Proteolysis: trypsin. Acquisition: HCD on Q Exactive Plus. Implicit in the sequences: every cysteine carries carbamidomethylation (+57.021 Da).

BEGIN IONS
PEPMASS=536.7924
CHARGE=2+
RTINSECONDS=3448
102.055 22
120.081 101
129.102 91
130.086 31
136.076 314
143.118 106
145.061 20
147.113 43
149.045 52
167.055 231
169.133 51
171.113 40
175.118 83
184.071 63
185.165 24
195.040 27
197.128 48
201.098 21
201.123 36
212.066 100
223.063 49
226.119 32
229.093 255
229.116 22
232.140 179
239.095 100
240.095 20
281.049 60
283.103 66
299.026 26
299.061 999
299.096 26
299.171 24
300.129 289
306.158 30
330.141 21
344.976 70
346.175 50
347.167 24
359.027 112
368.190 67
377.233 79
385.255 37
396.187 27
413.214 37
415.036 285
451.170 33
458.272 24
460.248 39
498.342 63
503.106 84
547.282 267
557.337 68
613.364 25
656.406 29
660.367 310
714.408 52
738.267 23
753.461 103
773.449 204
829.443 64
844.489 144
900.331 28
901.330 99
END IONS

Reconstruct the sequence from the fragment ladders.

The precursor's neutral mass is 1071.570 Da, given m/z 536.7924 and charge 2+.

The y series is read from the C-terminus and starts from water plus a proton (19.018):
y1 175.118: +156.100 = R
y2 232.140: +57.022 = G
y3 347.167: +115.027 = D
y4 460.248: +113.081 = L/I
y5 547.282: +87.034 = S
y6 660.367: +113.085 = L/I
y7 773.449: +113.082 = L/I
y8 844.489: +71.040 = A
Interval from the last y ion to the full peptide (MH+): 228.09 = a gap (could be M + P, or N + N, in either order)

Reading the b ions from the N-terminus, with a proton (1.007) as the start:
b2 229.093: +228.086 = a gap (could be M + P, or N + N, in either order)
b3 300.129: +71.036 = A
b4 413.214: +113.085 = L/I

Sequence with mass gaps: <gap 228.086>ALLSLDGR. L = Leu or Ile.

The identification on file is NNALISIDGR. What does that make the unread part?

NN weighs 228.086, for the gap of 228.086.
Its calculated mass is 1071.567 Da, and the precursor gives 1071.570.

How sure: firm, 99%
Ions assigned: 175.118 [y1]; 201.098 [a2]; 212.066 [b2-NH3]; 229.093 [b2]; 232.140 [y2]; 283.103 [b3-NH3]; 299.171 [NAL internal]; 300.129 [b3]; 330.141 [y3-NH3]; 347.167 [y3]; 396.187 [b4-NH3]; 413.214 [b4]; 460.248 [y4]; 547.282 [y5]; 660.367 [y6]; 773.449 [y7]; 844.489 [y8]